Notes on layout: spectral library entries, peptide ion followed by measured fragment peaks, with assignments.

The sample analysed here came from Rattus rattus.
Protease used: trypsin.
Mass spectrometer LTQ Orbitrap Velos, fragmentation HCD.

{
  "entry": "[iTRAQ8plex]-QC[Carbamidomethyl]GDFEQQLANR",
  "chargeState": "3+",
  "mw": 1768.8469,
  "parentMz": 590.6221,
  "mz_array": [433.268,765.347,360.199,473.283,175.119,601.342,333.087,240.098,729.400,153.108,272.136,712.375,101.071,289.162,129.066,102.055,584.316,133.043,201.184,445.120,158.092,255.109,343.173,858.443,405.274,912.417,326.146,239.114,305.209,203.184,218.060,593.299,235.108,277.118,219.194,257.125,353.182,145.103,143.101,351.130,368.157,650.320,212.103,251.649,884.421,141.094,583.331,147.109,748.322,322.236,1041.462,249.123,823.404,221.194,456.256,565.305,197.129,112.087,238.082,502.290,214.155,840.434,695.350,694.364],
  "intensity_array": [100.0,89.9,60.8,57.1,48.2,34.9,33.4,32.9,30.4,27.6,26.0,24.7,24.2,22.7,19.6,18.5,18.2,17.6,17.4,16.9,14.5,13.7,13.1,12.8,12.8,12.7,12.0,11.4,11.1,10.7,10.5,10.5,10.3,10.2,10.0,9.6,9.6,9.5,9.0,8.9,8.8,8.8,8.7,8.6,8.5,8.4,8.2,8.1,7.8,7.6,7.6,7.6,7.5,7.3,7.3,7.2,7.2,6.9,6.9,6.5,6.4,6.3,6.3,6.3],
  "assignment": ["b1","b4","y3","y4","y1","y5","int C[Carbamidomethyl]GD","","y6","","y2-NH3","y6-NH3","immonium Q","y2","","immonium E","y5-NH3","immonium C(cam)","","","y1-NH3","","y3-NH3","y7","a1","b5","","","cleaved tag","","int C[Carbamidomethyl]G","b2","","int FE","","int QQ","","","","","","b3","","","a5","","","","b4-NH3","","b6","int FE-CO","","","y4-NH3","a2","","immonium R-NH3","","","","y7-H2O","",""]
}
P(correct): 99%